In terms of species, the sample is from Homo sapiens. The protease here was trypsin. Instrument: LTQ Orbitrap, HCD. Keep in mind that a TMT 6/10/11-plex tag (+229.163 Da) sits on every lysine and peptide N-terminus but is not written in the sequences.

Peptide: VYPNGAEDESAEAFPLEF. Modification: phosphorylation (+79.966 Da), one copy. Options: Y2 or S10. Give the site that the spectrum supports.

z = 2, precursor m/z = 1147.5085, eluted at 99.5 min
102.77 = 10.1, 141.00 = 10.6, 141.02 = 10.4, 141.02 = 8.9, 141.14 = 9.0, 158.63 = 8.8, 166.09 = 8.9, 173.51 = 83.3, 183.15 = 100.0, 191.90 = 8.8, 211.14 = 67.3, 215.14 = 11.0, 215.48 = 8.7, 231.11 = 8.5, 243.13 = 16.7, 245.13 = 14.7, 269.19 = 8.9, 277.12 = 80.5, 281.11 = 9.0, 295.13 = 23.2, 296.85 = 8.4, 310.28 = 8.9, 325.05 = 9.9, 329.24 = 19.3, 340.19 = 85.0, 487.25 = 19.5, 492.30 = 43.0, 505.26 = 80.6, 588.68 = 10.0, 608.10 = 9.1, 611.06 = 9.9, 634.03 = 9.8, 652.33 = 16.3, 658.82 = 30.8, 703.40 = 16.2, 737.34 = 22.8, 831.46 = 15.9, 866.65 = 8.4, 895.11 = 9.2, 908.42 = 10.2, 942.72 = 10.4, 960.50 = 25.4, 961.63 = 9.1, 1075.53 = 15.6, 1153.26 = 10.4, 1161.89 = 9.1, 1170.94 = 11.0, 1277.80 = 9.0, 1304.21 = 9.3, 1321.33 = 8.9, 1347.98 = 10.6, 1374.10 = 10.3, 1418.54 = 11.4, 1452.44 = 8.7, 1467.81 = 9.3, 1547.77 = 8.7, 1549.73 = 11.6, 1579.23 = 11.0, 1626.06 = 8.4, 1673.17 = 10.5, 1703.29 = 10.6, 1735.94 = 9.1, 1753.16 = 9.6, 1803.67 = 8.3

S10 accounts for b2 at 492.30, b4 at 703.40 and b7 at 960.50, which Y2 cannot do. The modification lies on S10, hence VYPNGAEDES(+79.97)AEAFPLEF.

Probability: 99%
What each peak is:
166.09	y1
277.12	y2-H2O
295.13	y2
329.24	b1
340.19	internal PLE
487.25	y4-H2O
492.30	b2
505.26	y4
652.33	y5
703.40	b4
831.46	b6
960.50	b7
1075.53	b8